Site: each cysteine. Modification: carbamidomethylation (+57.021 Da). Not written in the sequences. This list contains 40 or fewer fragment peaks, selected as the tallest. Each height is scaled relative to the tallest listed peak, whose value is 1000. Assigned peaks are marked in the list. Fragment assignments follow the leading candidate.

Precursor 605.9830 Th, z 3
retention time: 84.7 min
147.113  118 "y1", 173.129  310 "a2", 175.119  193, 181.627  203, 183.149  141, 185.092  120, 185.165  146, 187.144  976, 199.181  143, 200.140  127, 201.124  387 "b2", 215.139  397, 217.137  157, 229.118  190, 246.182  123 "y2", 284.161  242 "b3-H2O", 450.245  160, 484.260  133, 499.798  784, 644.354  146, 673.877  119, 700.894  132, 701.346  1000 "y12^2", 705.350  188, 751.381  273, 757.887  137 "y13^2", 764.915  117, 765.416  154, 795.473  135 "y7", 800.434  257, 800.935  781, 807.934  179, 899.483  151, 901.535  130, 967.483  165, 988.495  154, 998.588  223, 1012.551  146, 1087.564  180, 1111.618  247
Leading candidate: LSTLPSDFCGLT[Formyl]HLVK, less likely
Measured neutral mass: 1814.927 Da

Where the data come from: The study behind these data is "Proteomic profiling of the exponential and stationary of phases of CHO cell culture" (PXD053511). Sample: Cricetulus griseus. Conditions of this sample: strain: CHO-K1GS (non-antibody producing); material: cell pellet; medium: CD FortiCHO with 4 mM L-glutamine; treatment: cycloheximide before harvest; dose: 100 µg/ml for 5 min; time: 96 h (exponential phase). Digested with trypsin. The fragmentation method was HCD, and the measurements were made on Orbitrap Eclipse.